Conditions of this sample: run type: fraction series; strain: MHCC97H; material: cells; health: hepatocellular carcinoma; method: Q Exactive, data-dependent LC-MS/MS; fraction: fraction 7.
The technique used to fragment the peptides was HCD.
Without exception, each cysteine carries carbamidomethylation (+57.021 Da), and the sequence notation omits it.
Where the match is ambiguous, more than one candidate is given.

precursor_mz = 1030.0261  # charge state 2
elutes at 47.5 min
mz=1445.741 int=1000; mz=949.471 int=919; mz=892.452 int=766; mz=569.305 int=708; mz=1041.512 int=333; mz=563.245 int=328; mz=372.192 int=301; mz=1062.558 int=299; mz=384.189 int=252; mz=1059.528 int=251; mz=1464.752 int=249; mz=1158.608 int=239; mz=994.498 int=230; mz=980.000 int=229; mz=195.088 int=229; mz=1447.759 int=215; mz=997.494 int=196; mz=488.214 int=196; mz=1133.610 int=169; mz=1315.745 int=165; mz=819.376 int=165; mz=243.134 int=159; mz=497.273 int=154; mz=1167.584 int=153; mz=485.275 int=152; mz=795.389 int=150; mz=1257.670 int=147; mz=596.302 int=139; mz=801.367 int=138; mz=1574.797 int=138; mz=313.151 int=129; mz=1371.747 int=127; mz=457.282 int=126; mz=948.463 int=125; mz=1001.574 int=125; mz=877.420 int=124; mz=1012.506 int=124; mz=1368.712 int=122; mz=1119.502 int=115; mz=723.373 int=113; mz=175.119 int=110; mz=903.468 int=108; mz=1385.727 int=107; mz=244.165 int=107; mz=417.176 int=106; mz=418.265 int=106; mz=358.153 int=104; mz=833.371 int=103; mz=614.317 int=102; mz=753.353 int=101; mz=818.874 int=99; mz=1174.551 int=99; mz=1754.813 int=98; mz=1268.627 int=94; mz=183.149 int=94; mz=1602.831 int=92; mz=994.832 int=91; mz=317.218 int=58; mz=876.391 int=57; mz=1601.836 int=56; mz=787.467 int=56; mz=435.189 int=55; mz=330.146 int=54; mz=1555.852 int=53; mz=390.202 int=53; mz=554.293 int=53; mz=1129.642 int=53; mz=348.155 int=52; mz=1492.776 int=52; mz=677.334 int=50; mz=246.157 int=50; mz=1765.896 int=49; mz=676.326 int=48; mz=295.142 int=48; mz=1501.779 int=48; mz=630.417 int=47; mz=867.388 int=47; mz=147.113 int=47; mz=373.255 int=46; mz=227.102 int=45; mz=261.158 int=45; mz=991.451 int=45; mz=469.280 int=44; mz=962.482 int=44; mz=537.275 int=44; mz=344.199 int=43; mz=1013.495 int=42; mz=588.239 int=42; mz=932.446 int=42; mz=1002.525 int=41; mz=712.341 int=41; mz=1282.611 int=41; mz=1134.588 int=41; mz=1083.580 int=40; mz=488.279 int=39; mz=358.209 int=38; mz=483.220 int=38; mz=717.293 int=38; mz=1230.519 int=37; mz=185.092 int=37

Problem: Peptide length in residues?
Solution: Its length is 19 residues.

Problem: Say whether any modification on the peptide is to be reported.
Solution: Yes. Modification entry: cyclisation to pyroglutamate on the N-terminus.

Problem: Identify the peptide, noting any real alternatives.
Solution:
* (-17.03)-QLFLEPSQALGPPEPPEAR 0.99

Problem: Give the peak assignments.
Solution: [(175.12, "y1"), (185.09, "int PS"), (227.10, "int EP"), (243.13, "int LE"), (246.16, "y2"), (261.16, "int LF"), (295.14, "int PSQ-H2O"), (313.15, "int PSQ"), (344.20, "a3"), (372.19, "b3"), (384.19, "int PSQA"), (390.20, "int FLE"), (457.28, "a4"), (485.28, "b4"), (497.27, "int PSQAL"), (554.29, "int PSQALG"), (569.31, "y5"), (596.30, "b5-H2O"), (614.32, "b5"), (723.37, "y14²⁺"), (795.39, "y7"), (892.45, "y8"), (932.45, "y9-NH3"), (949.47, "y9"), (997.49, "b9"), (1062.56, "y10"), (1133.61, "y11"), (1445.74, "y14"), (1574.80, "y15")]